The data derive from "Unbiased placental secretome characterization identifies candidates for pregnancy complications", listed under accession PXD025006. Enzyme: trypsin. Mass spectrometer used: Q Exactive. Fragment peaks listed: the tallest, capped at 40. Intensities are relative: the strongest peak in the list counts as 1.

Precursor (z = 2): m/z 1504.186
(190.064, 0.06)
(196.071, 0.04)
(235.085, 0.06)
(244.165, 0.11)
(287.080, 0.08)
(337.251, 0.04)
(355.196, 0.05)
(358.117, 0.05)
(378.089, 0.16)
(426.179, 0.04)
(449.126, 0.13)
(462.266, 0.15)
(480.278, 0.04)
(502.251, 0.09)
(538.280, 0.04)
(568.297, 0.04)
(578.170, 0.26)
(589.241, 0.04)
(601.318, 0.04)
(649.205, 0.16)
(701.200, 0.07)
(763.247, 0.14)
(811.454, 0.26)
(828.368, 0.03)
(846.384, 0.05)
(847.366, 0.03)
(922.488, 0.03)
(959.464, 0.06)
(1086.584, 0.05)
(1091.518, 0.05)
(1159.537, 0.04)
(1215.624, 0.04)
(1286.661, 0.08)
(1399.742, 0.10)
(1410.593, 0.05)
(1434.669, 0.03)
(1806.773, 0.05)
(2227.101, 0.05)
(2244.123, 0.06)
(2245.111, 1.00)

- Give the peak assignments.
  244.165 -> y2 +PK | 502.251 -> y4 +EE | 601.318 -> y5 +V | 811.454 -> y7 +PL | 1086.584 -> y9 +FQ | 1215.624 -> y10 +E | 1286.661 -> y11 +A | 1399.742 -> y12 +L | 2245.111 -> y20 | 378.089 -> b2 +(cam)-C(cam)C(cam) | 449.126 -> b3 +A | 578.170 -> b4 +E | 649.205 -> b5 +A | 763.247 -> b6 +N | 355.196 -> y3-H2O | 922.488 -> y8-NH3 | 2227.101 -> y20-H2O | 190.064 -> a1 | 426.179 -> int PPAC(cam) | 568.297 -> int PLVEE | 589.241 -> int PPAC(cam)Y

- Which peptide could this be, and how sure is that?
  (cam)-C(cam)C(cam)AEANPPAC(cam)YGTVLAEFQPLVEEPK (strong, 90%)

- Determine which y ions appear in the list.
  y2, y4, y5, y7, y9, y10, y11, y12 and y20.

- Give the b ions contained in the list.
  b2, b3, b4, b5 and b6.

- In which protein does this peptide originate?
  Albumin (Alb, P07724), residues 384 to 409.